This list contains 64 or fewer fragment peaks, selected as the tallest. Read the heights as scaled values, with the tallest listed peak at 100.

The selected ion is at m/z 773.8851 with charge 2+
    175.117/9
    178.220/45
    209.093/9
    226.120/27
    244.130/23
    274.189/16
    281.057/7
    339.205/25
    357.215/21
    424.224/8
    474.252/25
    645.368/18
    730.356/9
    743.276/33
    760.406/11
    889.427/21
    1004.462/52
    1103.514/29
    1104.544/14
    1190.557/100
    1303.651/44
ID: DKLSVDEDELEVR (confidence 99%)
Mods: none; Elemental formula: C64H107N17O27; Theoretical neutral mass: 1545.7522 Da; Share of listed intensity explained: 71%; Backbone bonds with an ion: 8 of 12; Neutral mass: 1545.756 Da
Ion assignments: {"y1": 175.117, "b2-H2O": 226.120, "b2": 244.130, "y2": 274.189, "b3-H2O": 339.205, "b3": 357.215, "y5": 645.368, "y7": 889.427, "y8": 1004.462, "y9": 1103.514, "y10": 1190.557, "y11": 1303.651}

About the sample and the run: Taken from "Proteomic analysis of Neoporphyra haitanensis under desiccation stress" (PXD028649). organism=Pyropia haitanensis. Sample conditions: material: thalli; treatment: hydrated (control). Proteolytic enzyme: trypsin. MS instrument: Orbitrap Fusion Lumos | fragmentation: HCD.